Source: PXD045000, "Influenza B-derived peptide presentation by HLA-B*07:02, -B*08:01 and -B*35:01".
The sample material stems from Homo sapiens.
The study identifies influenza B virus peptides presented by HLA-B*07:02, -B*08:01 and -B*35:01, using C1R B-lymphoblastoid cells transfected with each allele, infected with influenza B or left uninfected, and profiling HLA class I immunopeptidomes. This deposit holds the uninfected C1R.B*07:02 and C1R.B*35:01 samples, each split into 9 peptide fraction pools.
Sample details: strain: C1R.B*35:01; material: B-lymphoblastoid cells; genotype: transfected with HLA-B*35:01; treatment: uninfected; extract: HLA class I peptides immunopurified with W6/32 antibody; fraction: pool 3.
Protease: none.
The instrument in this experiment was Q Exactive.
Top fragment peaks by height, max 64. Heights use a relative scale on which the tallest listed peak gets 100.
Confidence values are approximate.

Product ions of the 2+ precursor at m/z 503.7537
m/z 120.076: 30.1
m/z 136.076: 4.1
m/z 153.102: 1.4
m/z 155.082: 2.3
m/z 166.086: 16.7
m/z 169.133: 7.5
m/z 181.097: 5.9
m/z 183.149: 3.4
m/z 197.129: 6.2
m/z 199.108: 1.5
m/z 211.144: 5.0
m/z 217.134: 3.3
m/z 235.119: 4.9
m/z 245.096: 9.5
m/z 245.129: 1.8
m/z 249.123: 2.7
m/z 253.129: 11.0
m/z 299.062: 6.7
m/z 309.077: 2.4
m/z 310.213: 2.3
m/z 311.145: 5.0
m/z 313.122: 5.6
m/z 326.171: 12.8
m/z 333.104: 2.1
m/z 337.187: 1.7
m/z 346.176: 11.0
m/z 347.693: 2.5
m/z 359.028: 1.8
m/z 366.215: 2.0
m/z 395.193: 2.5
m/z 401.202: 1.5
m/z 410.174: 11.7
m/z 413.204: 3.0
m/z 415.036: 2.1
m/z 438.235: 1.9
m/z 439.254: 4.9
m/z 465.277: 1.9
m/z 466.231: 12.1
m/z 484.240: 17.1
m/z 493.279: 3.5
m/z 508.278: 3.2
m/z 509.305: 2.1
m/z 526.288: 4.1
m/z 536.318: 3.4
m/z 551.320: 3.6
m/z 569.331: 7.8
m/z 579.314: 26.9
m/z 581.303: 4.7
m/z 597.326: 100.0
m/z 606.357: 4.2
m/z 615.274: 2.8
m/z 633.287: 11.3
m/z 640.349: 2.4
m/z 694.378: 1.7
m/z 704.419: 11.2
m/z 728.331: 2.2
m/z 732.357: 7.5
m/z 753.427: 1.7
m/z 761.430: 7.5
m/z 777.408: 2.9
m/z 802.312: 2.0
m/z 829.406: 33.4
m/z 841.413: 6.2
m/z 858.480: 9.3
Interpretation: IPVESAPM[+15.9949]F (firm)
Modifications: oxidation on M8
Formula: C46H71N9O14S
Theoretical neutral mass: 1005.4841 Da
Precursor mass error: +8.7 ppm
Source protein: Fc receptor-like B (FCRLB, Q6BAA4)
Location: 174-182
Protein's organism: Homo sapiens
Neutral mass: 1005.493 Da
Order not shown by the fragments: I1-P2
Marked peaks: 597.326: b6 | 829.406: y8-CH4SO | 579.314: b6-H2O | 484.240: internal-PVESA | 166.086: y1 | 326.171: internal-PVE | 410.174: y3 | 633.287: y6-CH4SO | 346.176: y3-CH4SO | 569.331: a6 | 732.357: y7-CH4SO | 841.413: b8 | 313.122: y2 | 211.144: b2 | 439.254: b4 | 526.288: b5 | 183.149: a2 | 508.278: b5-H2O | 413.204: internal-PVES | 249.123: y2-CH4SO | 310.213: b3 | 694.378: b7